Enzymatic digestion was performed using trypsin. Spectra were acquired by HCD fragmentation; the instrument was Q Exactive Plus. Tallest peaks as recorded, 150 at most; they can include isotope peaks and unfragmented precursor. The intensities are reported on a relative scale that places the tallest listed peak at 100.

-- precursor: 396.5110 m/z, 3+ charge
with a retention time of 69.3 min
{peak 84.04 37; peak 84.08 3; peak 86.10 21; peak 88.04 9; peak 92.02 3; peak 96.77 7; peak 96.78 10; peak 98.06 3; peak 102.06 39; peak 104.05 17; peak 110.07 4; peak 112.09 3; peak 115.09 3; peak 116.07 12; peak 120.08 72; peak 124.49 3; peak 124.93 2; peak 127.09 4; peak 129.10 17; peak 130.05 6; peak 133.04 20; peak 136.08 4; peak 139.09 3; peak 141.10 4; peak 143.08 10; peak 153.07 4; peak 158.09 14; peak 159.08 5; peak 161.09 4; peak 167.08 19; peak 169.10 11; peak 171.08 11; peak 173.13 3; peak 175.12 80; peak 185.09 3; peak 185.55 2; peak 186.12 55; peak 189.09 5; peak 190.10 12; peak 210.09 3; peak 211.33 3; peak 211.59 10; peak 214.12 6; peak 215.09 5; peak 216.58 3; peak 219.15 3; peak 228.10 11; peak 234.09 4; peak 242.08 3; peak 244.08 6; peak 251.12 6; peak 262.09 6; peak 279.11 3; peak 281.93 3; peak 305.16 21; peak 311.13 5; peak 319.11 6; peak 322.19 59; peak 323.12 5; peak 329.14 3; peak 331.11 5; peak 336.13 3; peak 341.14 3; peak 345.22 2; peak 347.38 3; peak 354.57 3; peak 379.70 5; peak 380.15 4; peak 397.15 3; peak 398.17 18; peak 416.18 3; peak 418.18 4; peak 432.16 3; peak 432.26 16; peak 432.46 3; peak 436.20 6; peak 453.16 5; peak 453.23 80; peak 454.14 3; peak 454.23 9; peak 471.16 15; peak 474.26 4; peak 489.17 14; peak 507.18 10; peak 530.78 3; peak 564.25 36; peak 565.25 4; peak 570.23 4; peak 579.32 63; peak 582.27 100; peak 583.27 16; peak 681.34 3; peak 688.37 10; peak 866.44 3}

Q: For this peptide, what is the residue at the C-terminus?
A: R, arginine.

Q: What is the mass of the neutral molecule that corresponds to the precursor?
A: First m/z − 1.00728, then × 3: 1186.511 Da.

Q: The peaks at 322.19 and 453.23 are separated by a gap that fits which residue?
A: Between the peaks lies a gap of 131.04, matching methionine (M), for which the residue mass is 131.04.

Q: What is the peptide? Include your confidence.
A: STC(+57.02)TGVEMFR (99%)

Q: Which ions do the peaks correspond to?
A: imm E-H2O = 84.04; imm E = 102.06; imm M = 104.05; imm R-NH3 = 112.09; imm F = 120.08; imm C(cam) = 133.04; y1-NH3 = 158.09; internal TG = 159.08; a2 = 161.09; b2-H2O = 171.08; y1 = 175.12; b2 = 189.09; internal TC(+57.02)-CO = 234.09; internal TC(+57.02)-H2O = 244.08; internal MF-CO = 251.12; internal TC(+57.02) = 262.09; internal MF = 279.11; y2-NH3 = 305.16; internal C(+57.02)TG = 319.11; y2 = 322.19; b3-H2O = 331.11; y3-NH3 = 436.20; y3 = 453.23; y3 13C = 454.23; b5-H2O = 489.17; b5 = 507.18; y4-H2O = 564.25; y4-H2O 13C = 565.25; y4 = 582.27; y4 13C = 583.27; y5 = 681.34

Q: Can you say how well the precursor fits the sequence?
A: Computed m/z 396.5110, giving +0.1 ppm error.